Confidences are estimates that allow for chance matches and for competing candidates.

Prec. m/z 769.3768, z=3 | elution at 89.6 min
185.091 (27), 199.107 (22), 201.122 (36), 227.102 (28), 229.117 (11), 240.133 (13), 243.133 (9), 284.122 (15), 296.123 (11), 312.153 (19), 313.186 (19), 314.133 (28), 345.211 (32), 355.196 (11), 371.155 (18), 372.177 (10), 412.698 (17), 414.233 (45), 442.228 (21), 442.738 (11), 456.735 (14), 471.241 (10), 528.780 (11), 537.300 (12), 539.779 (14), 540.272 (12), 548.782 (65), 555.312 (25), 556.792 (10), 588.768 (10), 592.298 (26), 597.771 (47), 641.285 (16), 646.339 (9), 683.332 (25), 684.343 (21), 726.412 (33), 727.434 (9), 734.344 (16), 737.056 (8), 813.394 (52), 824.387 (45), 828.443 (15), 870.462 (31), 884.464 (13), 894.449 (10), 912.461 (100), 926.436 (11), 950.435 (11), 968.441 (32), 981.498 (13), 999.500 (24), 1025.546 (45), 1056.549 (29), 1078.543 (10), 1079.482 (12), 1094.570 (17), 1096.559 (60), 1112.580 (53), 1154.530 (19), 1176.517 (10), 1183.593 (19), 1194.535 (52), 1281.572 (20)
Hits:
  SPEKIEEVLSPEGSPSKS[Phospho]PTK [good, 95%]
Elemental formula: C96H161N24O39P | Monoisotopic mass: 2305.1090 Da | Precursor mass error: -0.2 ppm | Share of listed intensity explained: 81% | Bond coverage: 11 of 20
Peaks accounted for: b8+ (912.461); y11-H3PO4++ (548.782); y11-H3PO4+ (1096.559); b10+ (1112.580); y11+ (1194.535); b7+ (813.394); y11++ (597.771); y4-H3PO4+ (414.233); y7+ (824.387); b9+ (1025.546); LS internal (201.122); y7-H3PO4+ (726.412); y9+ (968.441); y3+ (345.211); y9-H3PO4+ (870.462); PE internal (227.102); b3+ (314.133); b2+ (185.091); y12-H3PO4++ (592.298); b5+ (555.312); y10-H3PO4+ (999.500); PT internal (199.107); b4+ (442.228); y12+ (1281.572); y12-H3PO4+ (1183.593); PSK internal (313.186); SPEG internal (371.155); y7++ (412.698); b10-H2O+ (1094.570); y12++ (641.285); PEG internal (284.122); b8++ (456.735); a8+ (884.464); b5-H2O+ (537.300); y9-H2O+ (950.435); EV internal (229.117); PEK internal (355.196); b3-H2O+ (296.123); b8-H2O+ (894.449); b10++ (556.792); y11-H2O++ (588.768); IEEV internal (471.241); y11-H2O+ (1176.517); IEE internal (372.177); IE internal (243.133)

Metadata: Species in the dataset: Macaca mulatta and Rattus norvegicus. Conditions of this sample: material: dorsolateral prefrontal cortex; time: 25.3 years of age; age group: aged; extract: heat-stable fraction, TiO2 phosphopeptide enrichment. The protease here was trypsin. What were the spectra measured on? Q Exactive.